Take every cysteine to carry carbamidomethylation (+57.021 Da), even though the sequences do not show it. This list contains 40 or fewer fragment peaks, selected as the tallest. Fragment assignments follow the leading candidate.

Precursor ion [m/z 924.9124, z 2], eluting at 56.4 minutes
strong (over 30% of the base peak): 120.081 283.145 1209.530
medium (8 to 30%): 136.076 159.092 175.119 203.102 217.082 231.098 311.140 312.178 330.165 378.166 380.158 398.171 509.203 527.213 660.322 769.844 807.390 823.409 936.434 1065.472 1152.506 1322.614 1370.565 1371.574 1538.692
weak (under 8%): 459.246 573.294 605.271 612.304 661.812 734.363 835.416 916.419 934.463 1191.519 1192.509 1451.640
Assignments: 120.081 -> immonium F | 136.076 -> immonium Y | 175.119 -> y1+ | 217.082 -> int(SE) | 283.145 -> a2+ | 311.140 -> b2+ | 312.178 -> y2+ | 330.165 -> int(SEI) | 380.158 -> b3-H2O+ | 398.171 -> b3+ | 459.246 -> y3+ | 509.203 -> b4-H2O+ | 527.213 -> b4+ | 573.294 -> y4+ | 605.271 -> y10++ | 660.322 -> y5+ | 661.812 -> y11++ | 769.844 -> y13++ | 807.390 -> y6+ | 936.434 -> y7+ | 1065.472 -> y8+ | 1152.506 -> y9+ | 1191.519 -> y10-H2O+ | 1192.509 -> y10-NH3+ | 1209.530 -> y10+ | 1322.614 -> y11+ | 1451.640 -> y12+ | 1538.692 -> y13+
Proposed sequence: FYSEIGSEEFSNFHR
Posterior probability: 99%
Chemical formula: C84H113N21O27; Monoisotopic mass: 1847.8115 Da; Precursor error: -0.7 ppm; Explained intensity: 81%; Protein match: UDP-glucose:glycoprotein glucosyltransferase 1 (UGGT1, Q9NYU2); Residues: 198-212; Species: Homo sapiens; Residues the ladder does not order: F1-Y2

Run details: Species sampled: Homo sapiens. Fragmentation technique: HCD.